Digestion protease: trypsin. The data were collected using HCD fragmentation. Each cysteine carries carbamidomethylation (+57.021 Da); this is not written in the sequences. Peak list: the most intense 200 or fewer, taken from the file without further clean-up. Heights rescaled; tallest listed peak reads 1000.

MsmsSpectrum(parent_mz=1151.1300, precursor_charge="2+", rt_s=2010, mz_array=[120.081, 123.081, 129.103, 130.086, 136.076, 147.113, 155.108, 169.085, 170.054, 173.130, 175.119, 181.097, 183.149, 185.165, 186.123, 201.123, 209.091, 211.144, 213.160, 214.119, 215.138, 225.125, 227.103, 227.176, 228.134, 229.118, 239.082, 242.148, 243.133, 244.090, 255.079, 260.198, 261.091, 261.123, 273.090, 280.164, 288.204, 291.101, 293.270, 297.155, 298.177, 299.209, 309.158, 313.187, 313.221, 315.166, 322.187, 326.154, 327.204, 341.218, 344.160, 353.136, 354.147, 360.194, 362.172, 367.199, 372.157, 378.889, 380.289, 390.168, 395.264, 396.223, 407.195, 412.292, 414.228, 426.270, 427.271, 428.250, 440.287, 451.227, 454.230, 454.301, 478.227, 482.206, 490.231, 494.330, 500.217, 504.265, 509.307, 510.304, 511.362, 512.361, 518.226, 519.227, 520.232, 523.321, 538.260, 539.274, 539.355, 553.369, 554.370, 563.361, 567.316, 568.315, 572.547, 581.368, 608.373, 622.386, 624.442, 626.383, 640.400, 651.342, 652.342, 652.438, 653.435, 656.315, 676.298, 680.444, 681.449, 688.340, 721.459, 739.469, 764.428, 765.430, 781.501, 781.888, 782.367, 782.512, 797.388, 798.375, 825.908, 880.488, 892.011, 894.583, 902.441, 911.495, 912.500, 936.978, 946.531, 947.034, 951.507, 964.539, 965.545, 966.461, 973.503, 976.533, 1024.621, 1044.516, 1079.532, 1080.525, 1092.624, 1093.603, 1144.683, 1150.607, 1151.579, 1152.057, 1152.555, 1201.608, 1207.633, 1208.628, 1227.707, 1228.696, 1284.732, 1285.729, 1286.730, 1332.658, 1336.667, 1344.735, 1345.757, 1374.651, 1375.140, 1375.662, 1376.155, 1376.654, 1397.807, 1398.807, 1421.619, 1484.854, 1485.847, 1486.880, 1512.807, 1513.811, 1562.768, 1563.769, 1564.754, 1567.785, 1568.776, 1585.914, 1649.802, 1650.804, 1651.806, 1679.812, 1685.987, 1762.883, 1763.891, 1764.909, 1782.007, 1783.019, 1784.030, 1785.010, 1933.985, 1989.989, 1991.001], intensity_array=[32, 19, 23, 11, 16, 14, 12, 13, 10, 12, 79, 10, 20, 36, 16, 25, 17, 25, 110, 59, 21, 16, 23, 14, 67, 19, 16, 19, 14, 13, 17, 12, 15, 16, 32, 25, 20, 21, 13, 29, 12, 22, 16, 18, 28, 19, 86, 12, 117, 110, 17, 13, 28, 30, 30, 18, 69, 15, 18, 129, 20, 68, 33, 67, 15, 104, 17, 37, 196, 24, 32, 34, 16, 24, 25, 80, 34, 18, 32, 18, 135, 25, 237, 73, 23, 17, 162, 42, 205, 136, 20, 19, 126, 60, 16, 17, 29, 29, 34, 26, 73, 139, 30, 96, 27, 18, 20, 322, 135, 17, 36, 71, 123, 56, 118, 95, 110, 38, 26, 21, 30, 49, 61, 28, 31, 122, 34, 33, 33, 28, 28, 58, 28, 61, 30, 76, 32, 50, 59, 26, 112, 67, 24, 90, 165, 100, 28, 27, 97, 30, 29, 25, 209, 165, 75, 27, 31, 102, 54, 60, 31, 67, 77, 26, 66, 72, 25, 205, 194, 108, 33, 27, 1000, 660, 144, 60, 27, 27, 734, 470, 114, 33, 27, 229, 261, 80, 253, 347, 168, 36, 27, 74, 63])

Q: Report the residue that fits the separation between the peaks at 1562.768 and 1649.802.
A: Difference 87.034, in line with serine (S) (residue mass 87.032).

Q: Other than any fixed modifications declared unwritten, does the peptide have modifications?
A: Yes. Modification entry: deamidation on Q19.

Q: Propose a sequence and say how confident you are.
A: LVVGGLLSPEEDQSLLLSQ(deam)FR, 90%

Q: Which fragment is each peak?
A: imm(F) (120.08), LS-CO internal (173.13), y1 (175.12), a2 (185.17), LS internal (201.12), PE-H2O internal (209.09), b2 (213.16), VGG internal (214.12), PE internal (227.10), LL internal (227.18), GGL internal (228.13), LSP-H2O internal (280.16), LSP internal (298.18), VVGG internal (313.19), y2 (322.19), VGGL internal (327.20), GGLL internal (341.22), b5 (426.27), b5+i (427.27), y3 (451.23), a6 (511.36), a6+i (512.36), y4 (538.26), b6 (539.36), a7 (624.44), y5 (651.34), y5+i (652.34), b7 (652.44), b7+i (653.44), b8-H2O (721.46), b8 (739.47), y6 (764.43), y6+i (765.43), y13^2 (781.89), y8-H2O (946.53), y8 (964.54), y8+i (965.55), y10 (1207.63), y10+i (1208.63), y11 (1336.67), y13 (1562.77), y13+i (1563.77), y14 (1649.80), y14+i (1650.80), y14+2i (1651.81), y15 (1762.88), y15+i (1763.89), y15+2i (1764.91), y18 (1989.99), y18+i (1991.00)

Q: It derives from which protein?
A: Nucleolar complex protein 4 homolog (NOC4L, Q9BVI4), residues 152 to 172.

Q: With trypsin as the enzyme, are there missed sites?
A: Count: 0.